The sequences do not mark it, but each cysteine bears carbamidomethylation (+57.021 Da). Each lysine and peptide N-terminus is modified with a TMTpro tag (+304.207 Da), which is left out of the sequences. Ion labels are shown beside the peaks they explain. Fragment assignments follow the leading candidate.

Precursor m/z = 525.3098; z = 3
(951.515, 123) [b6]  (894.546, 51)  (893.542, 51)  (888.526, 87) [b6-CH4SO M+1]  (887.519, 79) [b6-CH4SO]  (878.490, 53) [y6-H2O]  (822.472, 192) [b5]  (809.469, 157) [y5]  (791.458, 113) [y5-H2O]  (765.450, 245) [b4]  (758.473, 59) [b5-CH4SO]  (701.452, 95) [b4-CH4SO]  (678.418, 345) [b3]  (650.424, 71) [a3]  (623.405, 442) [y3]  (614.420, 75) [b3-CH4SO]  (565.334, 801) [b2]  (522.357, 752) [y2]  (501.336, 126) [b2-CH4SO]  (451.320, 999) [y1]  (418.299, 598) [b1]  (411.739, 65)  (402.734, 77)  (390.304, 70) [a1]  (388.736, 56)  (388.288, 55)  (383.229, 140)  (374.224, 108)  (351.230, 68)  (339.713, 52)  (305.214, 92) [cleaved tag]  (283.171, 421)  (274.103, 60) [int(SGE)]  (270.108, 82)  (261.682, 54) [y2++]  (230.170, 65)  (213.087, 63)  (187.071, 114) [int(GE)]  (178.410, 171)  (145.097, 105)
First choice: IM[Oxidation]LSGETAK, 0.99
Error: +2.1 ppm
Share of listed intensity explained: 78%
Cleavages seen: 8 of 8
Precursor neutral mass: 1572.908 Da
Termini: one end was not made by the enzyme
Order not fixed by the main ion series: none

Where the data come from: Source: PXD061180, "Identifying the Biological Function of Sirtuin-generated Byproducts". The sample comes from Homo sapiens. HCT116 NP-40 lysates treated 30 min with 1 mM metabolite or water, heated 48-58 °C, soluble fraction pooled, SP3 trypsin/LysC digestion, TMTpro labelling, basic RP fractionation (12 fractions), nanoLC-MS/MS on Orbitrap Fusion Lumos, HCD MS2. Sample conditions: strain: HCT116; material: cell lysate; extract: soluble fraction after 48-58 °C heat gradient; multiplexed treatments: water control, O-acetyl-ADP-ribose, ADP-ribose, nicotinamide, NAD, AMP (1 mM each). The peptides come from proteins digested with trypsin. Instrument and fragmentation method: Orbitrap Fusion Lumos, HCD.